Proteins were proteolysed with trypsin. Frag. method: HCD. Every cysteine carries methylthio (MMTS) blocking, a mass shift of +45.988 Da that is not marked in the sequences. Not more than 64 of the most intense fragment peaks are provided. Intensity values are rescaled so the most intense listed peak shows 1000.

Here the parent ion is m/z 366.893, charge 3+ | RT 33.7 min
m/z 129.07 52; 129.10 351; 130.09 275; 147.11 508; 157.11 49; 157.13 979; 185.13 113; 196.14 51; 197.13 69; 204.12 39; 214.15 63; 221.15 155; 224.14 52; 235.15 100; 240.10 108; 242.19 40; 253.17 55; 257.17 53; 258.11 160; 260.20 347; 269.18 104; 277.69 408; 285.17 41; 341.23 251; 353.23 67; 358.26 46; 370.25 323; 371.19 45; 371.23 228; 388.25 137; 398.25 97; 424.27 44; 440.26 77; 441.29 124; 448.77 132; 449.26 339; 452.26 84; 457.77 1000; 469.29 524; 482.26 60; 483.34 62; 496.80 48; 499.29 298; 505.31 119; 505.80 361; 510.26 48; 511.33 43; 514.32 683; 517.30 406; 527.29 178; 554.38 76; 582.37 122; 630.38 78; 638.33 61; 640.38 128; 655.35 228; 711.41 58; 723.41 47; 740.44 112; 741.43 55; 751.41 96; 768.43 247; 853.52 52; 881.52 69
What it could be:
* AIRQIEQLK: high
PTMs: none
Monoisotopic mass: 1097.6557 Da
Share of listed intensity explained: 74%
Cleavages seen: 8 of 8
Neutral mass: 1097.657 Da
Annotation: y1-H2O (129.10), y1-NH3 (130.09), y1 (147.11), a2 (157.13), b2 (185.13), b4++ (235.15), internal EQ-H2O (240.10), internal RQ-CO (257.17), internal EQ (258.11), y2 (260.20), internal RQ (285.17), b3 (341.23), internal QIE (371.19), y3-NH3 (371.23), y3 (388.25), internal IRQ (398.25), a4 (441.29), y7-H2O++ (448.77), y7-NH3++ (449.26), b4-NH3 (452.26), y7++ (457.77), b4 (469.29), y4-H2O (499.29), y8-H2O++ (505.31), y8-NH3++ (505.80), internal IRQI (511.33), y8++ (514.32), y4 (517.30), internal RQIE (527.29), a5 (554.38), b5 (582.37), y5 (630.38), b6 (711.41)